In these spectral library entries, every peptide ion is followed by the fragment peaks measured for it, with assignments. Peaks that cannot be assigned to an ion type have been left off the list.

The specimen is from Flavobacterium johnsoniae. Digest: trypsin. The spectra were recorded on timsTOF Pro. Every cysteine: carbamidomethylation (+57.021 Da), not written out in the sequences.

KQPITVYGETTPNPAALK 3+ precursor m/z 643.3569
<peaks>
	{260.193, 392} (y2)
	{499.323, 1214} (y5)
	{568.343, 717} (b5)
	{600.821, 1172} (b11-H2O++)
	{601.313, 603} (b11-NH3++)
	{613.373, 598} (y6)
	{631.327, 430} (y12++)
	{631.826, 473} (y12++ 13C)
	{637.681, 397} (precursor-NH3+++)
	{649.408, 359} (b6-H2O)
	{667.412, 3313} (b6)
	{710.418, 9999} (y7)
	{811.466, 2051} (y8)
	{812.470, 2132} (b7-H2O)
	{830.477, 1234} (b7)
	{912.509, 1023} (y9)
	{1016.541, 1205} (b9)
	{1098.575, 1272} (y11)
</peaks>
Conf.: 0.99

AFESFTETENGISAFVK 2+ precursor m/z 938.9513
<peaks>
	{330.148, 985} (b3-H2O)
	{393.247, 3619} (y3)
	{435.190, 4247} (b4)
	{464.285, 1706} (y4)
	{551.318, 6561} (y5)
	{554.261, 1262} (a5)
	{564.244, 2802} (b5-H2O)
	{582.259, 5756} (b5)
	{664.404, 1818} (y6)
	{665.297, 1914} (b6-H2O)
	{683.295, 901} (b6)
	{712.860, 1068} (y13-H2O++)
	{794.340, 930} (b7-H2O)
	{835.472, 3940} (y8)
	{903.424, 819} (y16++)
	{913.394, 1734} (b8)
	{964.515, 3788} (y9)
	{1042.433, 1262} (b9)
	{1065.553, 9999} (y10)
	{1194.593, 6241} (y11)
	{1295.643, 7628} (y12)
	{1658.804, 3218} (y15)
</peaks>
Conf.: 0.99

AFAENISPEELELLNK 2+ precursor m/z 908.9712
<peaks>
	{219.113, 833} (b2)
	{290.147, 1321} (b3)
	{374.239, 1565} (y3)
	{419.188, 1158} (b4)
	{487.322, 539} (y4)
	{616.365, 539} (y5)
	{629.297, 1697} (b6-NH3)
	{646.325, 2978} (b6)
	{729.456, 610} (y6)
	{733.356, 1189} (b7)
	{1084.587, 4126} (y9)
	{1171.620, 5639} (y10)
	{1816.919, 9999} (precursor)
</peaks>
Conf.: 0.99